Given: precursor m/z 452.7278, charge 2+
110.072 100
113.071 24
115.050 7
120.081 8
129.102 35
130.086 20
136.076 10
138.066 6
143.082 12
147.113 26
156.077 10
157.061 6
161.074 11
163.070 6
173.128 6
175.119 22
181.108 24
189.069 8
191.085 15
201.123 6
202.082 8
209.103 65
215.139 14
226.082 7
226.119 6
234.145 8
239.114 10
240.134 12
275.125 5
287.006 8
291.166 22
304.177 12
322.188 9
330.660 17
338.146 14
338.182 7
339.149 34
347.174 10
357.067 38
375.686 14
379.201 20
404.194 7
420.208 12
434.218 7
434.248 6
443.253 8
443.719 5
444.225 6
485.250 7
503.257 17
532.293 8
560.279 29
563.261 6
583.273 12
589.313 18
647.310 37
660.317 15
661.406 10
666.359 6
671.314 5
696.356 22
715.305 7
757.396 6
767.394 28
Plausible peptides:
1) HALYEGSK (0.90)
PTMs: none | Elemental formula: C40H61N11O13 | Monoisotopic mass: 903.4450 Da | Error: -4.4 ppm | Share of listed intensity explained: 44% | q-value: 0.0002 | Protein: Translational regulator gcn20-like abc transporter (A0A0F7SGL3) | Stretches of unproven order: none
Fragment matches:
immonium H 110.072
y1-H2O 129.102
y1-NH3 130.086
immonium Y 136.076
y1 147.113
a2 181.108
b2 209.103
y2 234.145
y3 291.166
b3-H2O 304.177
b3 322.188
y7-NH3++ 375.686
y4 420.208
prec-H2O++ 443.719
b4 485.250
y5 583.273
b6 671.314
y6 696.356
y7 767.394

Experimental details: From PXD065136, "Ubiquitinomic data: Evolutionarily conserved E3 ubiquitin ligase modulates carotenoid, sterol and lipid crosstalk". Sample from Phaffia rhodozyma. Sample conditions: strain: CBS 6938; genotype: wild type; material: cells; time: 12 h culture; extract: K-ε-GG ubiquitin remnant peptide enrichment. Cleaved with trypsin. MS/MS on Q Exactive HF-X, fragmentation by HCD.